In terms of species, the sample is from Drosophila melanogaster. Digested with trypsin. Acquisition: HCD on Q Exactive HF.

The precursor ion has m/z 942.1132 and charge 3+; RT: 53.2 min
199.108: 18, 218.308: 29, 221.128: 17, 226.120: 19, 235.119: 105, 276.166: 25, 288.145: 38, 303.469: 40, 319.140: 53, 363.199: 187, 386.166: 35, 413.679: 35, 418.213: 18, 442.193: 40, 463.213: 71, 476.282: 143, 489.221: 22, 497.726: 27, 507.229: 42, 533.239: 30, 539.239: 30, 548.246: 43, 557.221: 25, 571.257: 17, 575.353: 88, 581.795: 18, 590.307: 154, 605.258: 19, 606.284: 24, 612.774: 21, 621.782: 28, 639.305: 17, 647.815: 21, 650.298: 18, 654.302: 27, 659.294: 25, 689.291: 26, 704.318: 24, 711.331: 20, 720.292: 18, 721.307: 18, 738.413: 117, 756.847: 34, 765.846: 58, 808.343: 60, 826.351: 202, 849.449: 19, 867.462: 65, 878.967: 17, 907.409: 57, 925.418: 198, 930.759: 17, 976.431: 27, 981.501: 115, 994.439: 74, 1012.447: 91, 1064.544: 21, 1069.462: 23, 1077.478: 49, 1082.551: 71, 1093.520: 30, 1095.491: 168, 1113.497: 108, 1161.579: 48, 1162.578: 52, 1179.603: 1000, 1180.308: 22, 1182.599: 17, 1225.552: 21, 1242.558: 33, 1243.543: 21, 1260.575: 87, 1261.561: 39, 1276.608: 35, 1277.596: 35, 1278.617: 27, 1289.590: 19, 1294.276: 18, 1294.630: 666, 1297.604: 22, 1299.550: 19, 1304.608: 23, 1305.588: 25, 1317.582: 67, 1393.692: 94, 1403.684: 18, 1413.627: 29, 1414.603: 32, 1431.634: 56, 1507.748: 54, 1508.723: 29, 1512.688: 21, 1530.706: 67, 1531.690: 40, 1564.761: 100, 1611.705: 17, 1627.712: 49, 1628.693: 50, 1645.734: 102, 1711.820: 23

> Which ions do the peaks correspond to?
276.166 y2 +TR | 363.199 y3 +S | 476.282 y4 +I | 575.353 y5 +V | 738.413 y6 +Y | 867.462 y7 +E | 981.501 y8 +N | 1082.551 y9 +T | 1179.603 y10 +P | 590.307 y10^2+ | 1294.630 y11 +D | 647.815 y11^2+ | 1393.692 y12 +V | 1507.748 y13 +N | 1564.761 y14 +G | 1711.820 y15 +F | 235.119 b2 +HP | 507.229 b5 +ASN | 654.302 b6 +F | 711.331 b7 +G | 826.351 b8 +D | 413.679 b8^2+ | 925.418 b9 +V | 463.213 b9^2+ | 1012.447 b10 +S | 1113.497 b11 +T | 1260.575 b12 +F | 1317.582 b13 +G | 659.294 b13^2+ | 1431.634 b14 +N | 1530.706 b15 +V | 765.846 b15^2+ | 1645.734 b16 +D | 849.449 y7-18 | 1064.544 y9-18 | 1161.579 y10-18 | 1162.578 y10-17 | 581.795 y10-17^2+ | 1276.608 y11-18 | 1277.596 y11-17 | 639.305 y11-17^2+ | 288.145 b3-18 | 489.221 b5-18 | 319.140 b6-17^2+ | 808.343 b8-18 | 907.409 b9-18 | 994.439 b10-18 | 497.726 b10-18^2+ | 1095.491 b11-18 | 548.246 b11-18^2+ | 1242.558 b12-18 | 1243.543 b12-17 | 621.782 b12-18^2+ | 650.298 b13-18^2+ | 1413.627 b14-18 | 1414.603 b14-17 | 1512.688 b15-18 | 756.847 b15-18^2+ | 1627.712 b16-18 | 1628.693 b16-17 | 1289.590 a13 | 199.108 int(PT) | 386.166 int(GNVD) | 418.213 int(FGNV) | 442.193 int(PTNE) | 605.258 int(PTNEY)

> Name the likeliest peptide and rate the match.
HPASNFGDVSTFGNVDPTNEYVISTR (99%)

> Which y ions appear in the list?
y2, y3, y4, y5, y6, y7, y8, y9, y10, y11, y12, y13, y14 and y15.

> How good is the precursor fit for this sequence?
m/z (calc) = 942.1106; error = +2.7 ppm.